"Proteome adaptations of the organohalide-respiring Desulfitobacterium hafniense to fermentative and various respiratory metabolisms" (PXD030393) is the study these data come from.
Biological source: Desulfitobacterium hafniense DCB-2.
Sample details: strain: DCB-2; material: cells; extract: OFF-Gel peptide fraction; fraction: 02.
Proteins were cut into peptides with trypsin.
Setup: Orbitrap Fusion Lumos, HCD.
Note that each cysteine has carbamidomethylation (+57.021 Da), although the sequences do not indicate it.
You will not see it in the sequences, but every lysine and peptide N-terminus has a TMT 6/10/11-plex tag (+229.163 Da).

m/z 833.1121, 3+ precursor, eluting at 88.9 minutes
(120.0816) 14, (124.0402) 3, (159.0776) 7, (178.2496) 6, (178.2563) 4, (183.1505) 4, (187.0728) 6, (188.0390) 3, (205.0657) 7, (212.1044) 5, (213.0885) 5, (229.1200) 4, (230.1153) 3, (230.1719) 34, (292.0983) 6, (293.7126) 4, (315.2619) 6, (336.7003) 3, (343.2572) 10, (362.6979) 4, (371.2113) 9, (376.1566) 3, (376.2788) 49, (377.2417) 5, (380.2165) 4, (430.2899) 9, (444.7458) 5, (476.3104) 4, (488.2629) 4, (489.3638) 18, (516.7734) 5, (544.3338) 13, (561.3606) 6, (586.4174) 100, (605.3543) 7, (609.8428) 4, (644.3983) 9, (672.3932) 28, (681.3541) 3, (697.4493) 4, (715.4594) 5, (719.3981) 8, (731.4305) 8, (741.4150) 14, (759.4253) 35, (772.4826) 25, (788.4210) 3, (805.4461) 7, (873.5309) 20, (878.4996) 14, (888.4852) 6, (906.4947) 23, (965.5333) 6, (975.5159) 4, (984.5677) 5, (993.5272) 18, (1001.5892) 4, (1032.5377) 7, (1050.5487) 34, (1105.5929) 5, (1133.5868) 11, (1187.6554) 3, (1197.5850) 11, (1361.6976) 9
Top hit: LSNQSFSGM(ox)IDAQTGEPLK
P(correct): 0.99
Could also be: none
Mods: oxidation on M9 | Chemical formula: C102[13C]8H179N25[15N]2O36S | Theoretical neutral mass: 2496.2936 Da | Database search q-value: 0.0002 | Species: Desulfitobacterium hafniense | Residues the ladder does not order: D11-A12
Peak identities: 376.2788 -> y1 +K | 489.3638 -> y2 +L | 586.4174 -> y3 +P | 293.7126 -> y3 2+ | 715.4594 -> y4 +E | 772.4826 -> y5 +G | 873.5309 -> y6 +T | 1001.5892 -> y7 +Q | 1187.6554 -> y9 +DA | 343.2572 -> b1 +L | 430.2899 -> b2 +S | 544.3338 -> b3 +N | 672.3932 -> b4 +Q | 759.4253 -> b5 +S | 906.4947 -> b6 +F | 993.5272 -> b7 +S | 1050.5487 -> b8 +G | 1197.5850 -> b9 +M(ox) | 697.4493 -> y4-H2O | 984.5677 -> y7-NH3 | 741.4150 -> b5-H2O | 888.4852 -> b6-H2O | 975.5159 -> b7-H2O | 1032.5377 -> b8-H2O | 1133.5868 -> b9-CH4SO | 1361.6976 -> b11-CH4SO | 315.2619 -> a1 | 644.3983 -> a4 | 731.4305 -> a5 | 878.4996 -> a6 | 965.5333 -> a7 | 159.0776 -> int. TG | 187.0728 -> int. DA | 205.0657 -> int. GM(ox) | 212.1044 -> int. QT-H2O | 229.1200 -> int. ID | 230.1153 -> int. QT | 292.0983 -> int. SGM(ox) | 376.1566 -> int. M(ox)ID | 120.0816 -> imm F | 230.1719 -> whole tag